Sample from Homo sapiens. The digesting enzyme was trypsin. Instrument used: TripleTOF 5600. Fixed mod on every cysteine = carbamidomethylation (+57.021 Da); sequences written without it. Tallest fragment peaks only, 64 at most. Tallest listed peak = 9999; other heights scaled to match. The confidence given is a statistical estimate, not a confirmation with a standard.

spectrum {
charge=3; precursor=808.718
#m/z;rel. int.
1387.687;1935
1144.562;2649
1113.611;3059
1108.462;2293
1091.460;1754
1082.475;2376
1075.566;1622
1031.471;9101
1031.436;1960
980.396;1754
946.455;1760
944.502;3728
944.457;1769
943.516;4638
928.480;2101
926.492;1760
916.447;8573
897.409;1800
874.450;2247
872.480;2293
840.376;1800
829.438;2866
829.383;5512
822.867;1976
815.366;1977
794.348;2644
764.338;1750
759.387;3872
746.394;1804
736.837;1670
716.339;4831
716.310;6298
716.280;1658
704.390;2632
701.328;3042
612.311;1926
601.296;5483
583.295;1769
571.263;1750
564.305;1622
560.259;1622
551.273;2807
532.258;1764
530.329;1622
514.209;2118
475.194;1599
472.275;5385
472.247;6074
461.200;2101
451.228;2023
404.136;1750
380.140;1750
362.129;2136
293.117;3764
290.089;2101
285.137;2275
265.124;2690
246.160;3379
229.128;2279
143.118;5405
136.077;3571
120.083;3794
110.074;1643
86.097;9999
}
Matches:
#1 YESVIATLCENLDSLDEPEAR (0.90)
Molecular formula: C102H162N26O40S; Calculated mass: 2423.1162 Da; Cleavages seen: 9 of 20; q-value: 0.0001
Ion assignments: 86.097 Imm-L/I, 136.077 Imm-Y, 229.128 y2-NH3, 246.160 y2, 265.124 a2, 293.117 b2, 362.129 b3-H2O, 380.140 b3, 461.200 b4-H2O, 472.247 y4, 583.295 y5-H2O, 601.296 y5, 716.310 y6, 916.447 y8, 1031.471 y9, 1144.562 y10